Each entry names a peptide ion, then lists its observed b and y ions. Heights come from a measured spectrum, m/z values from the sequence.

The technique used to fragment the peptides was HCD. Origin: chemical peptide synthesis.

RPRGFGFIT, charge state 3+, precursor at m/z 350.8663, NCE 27
MZ=120.066|INT=458 y(1)
MZ=205.635|INT=7 b(3)^2
MZ=233.150|INT=7 y(2)
MZ=234.146|INT=5 b(4)^2
MZ=254.161|INT=5 b(2)
MZ=307.680|INT=6 b(5)^2
MZ=336.190|INT=300 b(6)^2
MZ=409.725|INT=999 b(7)^2
MZ=466.267|INT=149 b(8)^2
MZ=671.374|INT=41 b(6)
MZ=818.442|INT=174 b(7)

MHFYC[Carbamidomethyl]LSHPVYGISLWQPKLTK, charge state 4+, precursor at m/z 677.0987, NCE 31
MZ=147.113|INT=143 y(1)
MZ=248.160|INT=90 y(2)
MZ=269.107|INT=836 b(2)
MZ=293.700|INT=119 y(5)^2
MZ=361.245|INT=85 y(3)
MZ=416.175|INT=235 b(3)
MZ=450.769|INT=151 y(7)^2
MZ=489.340|INT=48 y(4)
MZ=498.222|INT=19 b(12)^3
MZ=507.311|INT=70 y(8)^2
MZ=538.726|INT=103 b(8)^2
MZ=543.984|INT=110 y(14)^3
MZ=550.827|INT=96 y(9)^2
MZ=564.927|INT=26 b(14)^3
MZ=579.238|INT=44 b(4)
MZ=586.392|INT=999 y(5)
MZ=636.786|INT=129 b(10)^2
MZ=714.451|INT=153 y(6)
MZ=717.411|INT=152 y(12)^2
MZ=739.269|INT=27 b(5)
MZ=746.829|INT=332 b(12)^2
MZ=764.073|INT=63 y(19)^3
MZ=766.945|INT=24 y(13)^2
MZ=782.383|INT=26 b(19)^3
MZ=803.371|INT=188 b(13)^2
MZ=813.096|INT=187 y(20)^3
MZ=815.472|INT=244 y(14)^2
MZ=846.887|INT=334 b(14)^2
MZ=858.782|INT=50 y(21)^3
MZ=900.530|INT=333 y(7)
MZ=903.429|INT=59 b(15)^2
MZ=927.517|INT=35 y(16)^2
MZ=939.385|INT=69 b(7)
MZ=996.468|INT=35 b(16)^2
MZ=1013.614|INT=52 y(8)
MZ=1064.075|INT=54 y(18)^2
MZ=1076.444|INT=82 b(8)
MZ=1100.646|INT=149 y(9)
MZ=1433.815|INT=27 y(12)

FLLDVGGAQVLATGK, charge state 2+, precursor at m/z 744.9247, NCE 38
MZ=147.113|INT=140 y(1)
MZ=204.134|INT=245 y(2)
MZ=261.160|INT=999 b(2)
MZ=305.182|INT=321 y(3)
MZ=374.244|INT=59 b(3)
MZ=376.219|INT=417 y(4)
MZ=489.303|INT=366 y(5)
MZ=588.372|INT=185 y(6)
MZ=716.430|INT=80 y(7)
MZ=787.467|INT=44 y(8)
MZ=844.489|INT=95 y(9)
MZ=901.510|INT=399 y(10)
MZ=1000.579|INT=125 y(11)
MZ=1115.605|INT=143 y(12)
MZ=1228.690|INT=95 y(13)

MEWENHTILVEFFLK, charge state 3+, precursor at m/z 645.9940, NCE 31
MZ=147.113|INT=693 y(1)
MZ=260.197|INT=533 y(2)
MZ=261.090|INT=999 b(2)
MZ=407.265|INT=397 y(3)
MZ=414.161|INT=69 b(6)^2
MZ=464.685|INT=106 b(7)^2
MZ=521.227|INT=43 b(8)^2
MZ=554.334|INT=483 y(4)
MZ=555.334|INT=175 y(9)^2
MZ=577.769|INT=55 b(9)^2
MZ=623.863|INT=184 y(10)^2
MZ=680.885|INT=157 y(11)^2
MZ=683.376|INT=573 y(5)
MZ=745.406|INT=97 y(12)^2
MZ=782.445|INT=537 y(6)
MZ=838.446|INT=915 y(13)^2
MZ=895.529|INT=745 y(7)
MZ=902.967|INT=474 y(14)^2
MZ=928.362|INT=78 b(7)
MZ=1008.613|INT=487 y(8)
MZ=1041.446|INT=68 b(8)
MZ=1109.661|INT=483 y(9)
MZ=1154.530|INT=115 b(9)
MZ=1246.719|INT=108 y(10)
MZ=1253.598|INT=57 b(10)
MZ=1360.762|INT=80 y(11)
MZ=1382.641|INT=71 b(11)

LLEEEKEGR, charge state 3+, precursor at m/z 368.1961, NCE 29
MZ=175.119|INT=70 y(1)
MZ=227.175|INT=74 b(2)
MZ=232.140|INT=181 y(2)
MZ=245.143|INT=50 y(4)^2
MZ=309.664|INT=60 y(5)^2
MZ=361.183|INT=221 y(3)
MZ=374.185|INT=122 y(6)^2
MZ=438.707|INT=604 y(7)^2
MZ=489.278|INT=155 y(4)
MZ=495.249|INT=999 y(8)^2
MZ=618.321|INT=201 y(5)
MZ=747.363|INT=251 y(6)
MZ=876.406|INT=80 y(7)

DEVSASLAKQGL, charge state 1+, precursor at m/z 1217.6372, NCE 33
MZ=132.102|INT=33 y(1)
MZ=245.077|INT=375 b(2)
MZ=317.182|INT=211 y(3)
MZ=344.145|INT=398 b(3)
MZ=431.177|INT=246 b(4)
MZ=445.277|INT=999 y(4)
MZ=502.214|INT=156 b(5)
MZ=516.314|INT=541 y(5)
MZ=589.246|INT=375 b(6)
MZ=629.398|INT=175 y(6)
MZ=702.330|INT=144 b(7)
MZ=716.430|INT=206 y(7)
MZ=773.368|INT=176 b(8)
MZ=787.467|INT=78 y(8)
MZ=874.499|INT=101 y(9)
MZ=901.463|INT=38 b(9)
MZ=973.568|INT=49 y(10)
MZ=1029.521|INT=563 b(10)
MZ=1086.543|INT=133 b(11)
MZ=1102.610|INT=35 y(11)

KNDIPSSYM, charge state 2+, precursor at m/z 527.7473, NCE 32
MZ=150.058|INT=999 y(1)
MZ=243.145|INT=102 b(2)
MZ=284.658|INT=25 b(5)^2
MZ=313.122|INT=498 y(2)
MZ=358.172|INT=225 b(3)
MZ=400.154|INT=57 y(3)
MZ=471.256|INT=669 b(4)
MZ=487.186|INT=16 y(4)
MZ=568.309|INT=45 b(5)
MZ=584.238|INT=576 y(5)
MZ=655.341|INT=115 b(6)
MZ=742.373|INT=689 b(7)
MZ=905.436|INT=241 b(8)

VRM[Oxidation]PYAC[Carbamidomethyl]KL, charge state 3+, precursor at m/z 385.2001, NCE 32
MZ=132.102|INT=62 y(1)
MZ=202.110|INT=389 b(3)^2
MZ=250.636|INT=11 b(4)^2
MZ=256.177|INT=393 b(2)
MZ=260.197|INT=340 y(2)
MZ=403.212|INT=999 b(3)
MZ=420.228|INT=156 y(3)
MZ=491.265|INT=213 y(4)
MZ=500.265|INT=20 b(4)
MZ=527.762|INT=17 y(8)^2
MZ=654.328|INT=36 y(5)
MZ=663.328|INT=24 b(5)
MZ=751.381|INT=14 y(6)

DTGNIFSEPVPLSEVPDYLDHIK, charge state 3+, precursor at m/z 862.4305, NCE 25
MZ=217.082|INT=167 b(2)
MZ=260.197|INT=75 y(2)
MZ=388.146|INT=308 b(4)
MZ=397.256|INT=73 y(3)
MZ=500.759|INT=176 y(8)^2
MZ=501.230|INT=372 b(5)
MZ=512.283|INT=89 y(4)
MZ=550.293|INT=84 y(9)^2
MZ=648.299|INT=159 b(6)
MZ=763.398|INT=999 y(13)^2
MZ=788.430|INT=71 y(6)
MZ=861.459|INT=410 y(15)^2
MZ=864.373|INT=87 b(8)
MZ=903.457|INT=74 y(7)
MZ=969.496|INT=328 y(17)^2
MZ=1000.510|INT=957 y(8)
MZ=1043.031|INT=872 y(18)^2
MZ=1060.495|INT=187 b(10)
MZ=1099.573|INT=256 y(19)^2
MZ=1099.578|INT=256 y(9)
MZ=1228.621|INT=67 y(10)
MZ=1315.653|INT=256 y(11)
MZ=1525.790|INT=362 y(13)

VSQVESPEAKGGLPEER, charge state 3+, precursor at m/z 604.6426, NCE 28
MZ=175.119|INT=50 y(1)
MZ=187.108|INT=122 b(2)
MZ=265.632|INT=73 y(4)^2
MZ=304.162|INT=100 y(2)
MZ=315.166|INT=175 b(3)
MZ=414.235|INT=58 b(4)
MZ=433.204|INT=11 y(3)
MZ=443.243|INT=30 y(8)^2
MZ=478.762|INT=81 y(9)^2
MZ=530.257|INT=231 y(4)
MZ=543.277|INT=63 b(5)
MZ=543.283|INT=63 y(10)^2
MZ=591.809|INT=478 y(11)^2
MZ=630.309|INT=7 b(6)
MZ=635.325|INT=536 y(12)^2
MZ=643.341|INT=31 y(5)
MZ=699.847|INT=818 y(13)^2
MZ=700.362|INT=633 y(6)
MZ=749.381|INT=999 y(14)^2
MZ=757.384|INT=332 y(7)
MZ=813.410|INT=285 y(15)^2
MZ=856.926|INT=493 y(16)^2
MZ=885.479|INT=84 y(8)
MZ=956.516|INT=63 y(9)
MZ=1085.559|INT=16 y(10)
MZ=1169.580|INT=8 b(12)
MZ=1182.611|INT=73 y(11)
MZ=1269.643|INT=33 y(12)
MZ=1398.686|INT=17 y(13)

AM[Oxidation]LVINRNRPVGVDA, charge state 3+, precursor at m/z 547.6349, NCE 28
MZ=205.082|INT=115 y(2)
MZ=219.080|INT=120 b(2)
MZ=332.164|INT=38 b(3)
MZ=431.232|INT=22 b(4)
MZ=549.294|INT=20 y(10)^2
MZ=605.836|INT=119 y(11)^2
MZ=640.866|INT=27 b(11)^2
MZ=655.370|INT=292 y(12)^2
MZ=669.377|INT=51 b(12)^2
MZ=711.912|INT=999 y(13)^2
MZ=718.911|INT=188 b(13)^2
MZ=776.425|INT=162 b(14)^2
MZ=785.430|INT=82 y(14)^2

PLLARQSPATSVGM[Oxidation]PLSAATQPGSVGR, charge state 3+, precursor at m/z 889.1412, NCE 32
MZ=175.119|INT=67 y(1)
MZ=211.144|INT=292 b(2)
MZ=232.140|INT=86 y(2)
MZ=286.661|INT=42 y(6)^2
MZ=324.228|INT=66 b(3)
MZ=331.209|INT=38 y(3)
MZ=383.732|INT=33 b(7)^2
MZ=395.265|INT=23 b(4)
MZ=418.241|INT=34 y(4)
MZ=432.259|INT=18 b(8)^2
MZ=467.777|INT=94 b(9)^2
MZ=475.262|INT=68 y(5)
MZ=518.301|INT=152 b(10)^2
MZ=551.366|INT=68 b(5)
MZ=561.817|INT=172 b(11)^2
MZ=572.309|INT=966 y(12)^2
MZ=572.315|INT=966 y(6)
MZ=611.351|INT=27 b(12)^2
MZ=620.836|INT=224 y(13)^2
MZ=639.862|INT=365 b(13)^2
MZ=679.425|INT=49 b(6)
MZ=694.354|INT=51 y(14)^2
MZ=700.374|INT=185 y(7)
MZ=713.380|INT=210 b(14)^2
MZ=761.906|INT=24 b(15)^2
MZ=766.457|INT=196 b(7)
MZ=801.421|INT=432 y(8)
MZ=818.448|INT=43 b(16)^2
MZ=872.458|INT=495 y(9)
MZ=934.547|INT=154 b(9)
MZ=943.496|INT=440 y(10)
MZ=1030.528|INT=886 y(11)
MZ=1035.595|INT=121 b(10)
MZ=1122.627|INT=140 b(11)
MZ=1143.612|INT=152 y(12)
MZ=1221.695|INT=196 b(12)
MZ=1240.664|INT=999 y(13)
MZ=1278.716|INT=197 b(13)
MZ=1387.700|INT=25 y(14)
MZ=1425.752|INT=309 b(14)
MZ=1444.721|INT=80 y(15)